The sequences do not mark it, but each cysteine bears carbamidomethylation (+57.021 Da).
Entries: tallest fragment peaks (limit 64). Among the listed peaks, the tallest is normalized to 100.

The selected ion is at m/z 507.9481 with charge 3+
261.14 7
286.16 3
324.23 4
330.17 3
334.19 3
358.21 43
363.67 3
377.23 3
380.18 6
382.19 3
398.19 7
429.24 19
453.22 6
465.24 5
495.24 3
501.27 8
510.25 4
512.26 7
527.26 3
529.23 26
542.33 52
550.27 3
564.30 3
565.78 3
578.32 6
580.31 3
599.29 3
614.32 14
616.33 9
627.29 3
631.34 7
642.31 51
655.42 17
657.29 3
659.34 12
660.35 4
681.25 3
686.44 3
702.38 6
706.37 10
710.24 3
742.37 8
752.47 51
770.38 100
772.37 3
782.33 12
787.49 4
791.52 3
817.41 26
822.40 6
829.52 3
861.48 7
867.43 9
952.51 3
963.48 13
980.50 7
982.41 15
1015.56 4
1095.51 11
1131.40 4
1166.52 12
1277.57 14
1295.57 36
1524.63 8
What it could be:
1. M[+15.9949]LHMIQPLLAPGGK (0.80)
2. MLHM[+15.9949]IQPLLAPGGK (0.15)
Precursor neutral mass: 1520.822 Da
Explained peaks for the first candidate: int. PLL (324.23), y4 (358.21), b3-H2O (380.18), b3 (398.19), y5 (429.24), int. HMIQ (510.25), b4 (529.23), y6 (542.33), a5 (614.32), b11²⁺ (631.34), b5 (642.31), y7 (655.42), b6-CH4SO (706.37), a6 (742.37), y8 (752.47), b6 (770.38), b7 (867.43), b8-NH3 (963.48), b8 (980.50)

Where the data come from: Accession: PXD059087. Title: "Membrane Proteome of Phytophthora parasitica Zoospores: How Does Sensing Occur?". Organism(s): Phytophthora nicotianae. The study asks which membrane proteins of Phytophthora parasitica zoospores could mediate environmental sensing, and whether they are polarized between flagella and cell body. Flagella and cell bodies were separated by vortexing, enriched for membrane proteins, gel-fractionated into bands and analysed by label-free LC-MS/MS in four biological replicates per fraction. Sample conditions: material: zoospore flagella membrane fraction; time: zoospore stage; medium: V8 liquid medium, then 2% water agar for 7 days, zoospores released in water; extract: membrane-enriched (Mem-PER), SDS-PAGE gel band in-gel tryptic digest. Digestion: trypsin. Source instrument: timsTOF Pro.